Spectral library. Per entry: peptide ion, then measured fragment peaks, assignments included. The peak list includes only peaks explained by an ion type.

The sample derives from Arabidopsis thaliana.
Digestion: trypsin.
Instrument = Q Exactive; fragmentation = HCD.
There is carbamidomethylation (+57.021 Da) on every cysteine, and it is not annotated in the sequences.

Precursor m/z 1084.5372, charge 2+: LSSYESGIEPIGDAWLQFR
- {120.08, 7} (F immonium)
- {136.08, 15} (Y immonium)
- {159.09, 6} (W immonium)
- {175.12, 12} (y1+)
- {183.15, 4} (int(PI-CO))
- {201.12, 5} (b2+)
- {211.14, 3} (int(PI))
- {223.11, 6} (int(SY-CO))
- {251.10, 4} (int(SY))
- {270.14, 9} (b3-H2O+)
- {288.16, 3} (b3+)
- {293.11, 9} (int(YE))
- {322.19, 10} (y2+)
- {380.14, 7} (int(SYE))
- {387.19, 5} (int(ESGI))
- {433.21, 3} (b4-H2O+)
- {450.24, 10} (y3+)
- {467.18, 8} (int(SSYE))
- {562.25, 5} (b5-H2O+)
- {563.33, 10} (y4+)
- {580.26, 5} (b5+)
- {696.32, 4} (a7+)
- {706.30, 7} (b7-H2O+)
- {724.31, 9} (b7+)
- {749.41, 6} (y5+)
- {809.40, 5} (a8+)
- {819.38, 4} (b8-H2O+)
- {820.45, 22} (y6+)
- {837.40, 5} (b8+)
- {935.47, 5} (y7+)
- {948.43, 5} (b9-H2O+)
- {992.49, 24} (y8+)
- {1063.50, 6} (b10+)
- {1105.57, 5} (y9+)
- {1185.61, 4} (y10-NH3+)
- {1202.63, 100} (y10+)
- {1313.65, 8} (y11-H2O+)
- {1331.67, 49} (y11+)
- {1444.75, 10} (y12+)
- {1501.77, 16} (y13+)
- {1588.81, 25} (y14+)
- {1717.85, 4} (y15+)
- {1718.82, 7} (b16+)
Match confidence: 0.99

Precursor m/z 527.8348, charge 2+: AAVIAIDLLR
- {143.08, 21} (b2+)
- {158.09, 9} (y1-NH3+)
- {175.12, 19} (y1+)
- {242.15, 45} (b3+)
- {284.20, 5} (int(AVI))
- {300.16, 5} (int(AID))
- {342.20, 7} (int(IDL))
- {355.23, 7} (b4+)
- {401.29, 20} (y3+)
- {413.24, 7} (int(IAID))
- {516.31, 17} (y4+)
- {629.40, 38} (y5+)
- {700.43, 100} (y6+)
- {813.52, 66} (y7+)
- {912.59, 11} (y8+)
Match confidence: 0.99

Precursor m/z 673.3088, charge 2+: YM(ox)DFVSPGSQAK
- {120.08, 10} (F immonium)
- {129.10, 35} (y1-H2O+)
- {136.08, 58} (Y immonium)
- {147.11, 15} (y1+)
- {201.12, 23} (y2-NH3+)
- {218.15, 8} (y2+)
- {247.11, 16} (b2-CH4SO+)
- {311.10, 38} (b2+)
- {362.13, 11} (b3-CH4SO+)
- {410.14, 12} (int(M(ox)DF))
- {426.13, 48} (b3+)
- {545.21, 22} (a4+)
- {573.20, 16} (b4+)
- {587.31, 100} (y6+)
- {641.31, 15} (prec-CH4SO++)
- {773.41, 46} (y8+)
- {920.48, 24} (y9+)
- {1035.51, 75} (y10+)
Match confidence: 0.99